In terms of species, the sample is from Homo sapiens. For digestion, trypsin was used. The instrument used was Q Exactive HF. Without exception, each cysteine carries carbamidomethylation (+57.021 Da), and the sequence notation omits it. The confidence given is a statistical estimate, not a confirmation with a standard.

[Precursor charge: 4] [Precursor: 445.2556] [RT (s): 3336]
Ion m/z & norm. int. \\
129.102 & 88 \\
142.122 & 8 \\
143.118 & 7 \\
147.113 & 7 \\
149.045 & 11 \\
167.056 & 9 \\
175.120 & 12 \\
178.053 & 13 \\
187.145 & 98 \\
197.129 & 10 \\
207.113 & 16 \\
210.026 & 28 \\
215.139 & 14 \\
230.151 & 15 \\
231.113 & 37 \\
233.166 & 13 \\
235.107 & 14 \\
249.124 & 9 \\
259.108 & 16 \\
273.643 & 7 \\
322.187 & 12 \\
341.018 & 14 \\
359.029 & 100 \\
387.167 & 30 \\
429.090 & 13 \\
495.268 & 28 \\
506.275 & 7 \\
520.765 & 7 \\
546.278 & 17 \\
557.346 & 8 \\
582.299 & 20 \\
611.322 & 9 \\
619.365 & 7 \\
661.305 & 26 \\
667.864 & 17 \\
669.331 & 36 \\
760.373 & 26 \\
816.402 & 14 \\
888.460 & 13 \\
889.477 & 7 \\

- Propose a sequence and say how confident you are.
  TITKLSFVKVDSHFR (confidence 99%)

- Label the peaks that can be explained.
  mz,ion
175.12,y1+
187.15,a2+
197.13,b2-H2O+
215.14,b2+
273.64,y4++
322.19,y2+
546.28,y4+
611.32,y10++
661.31,y5+
667.86,y11++
760.37,y6+
888.46,y7+

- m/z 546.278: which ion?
  The peak at m/z 546.278 is the ion y4+, which here means the last 4 residues (SHFR), charge 1+.

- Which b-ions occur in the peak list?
  b2.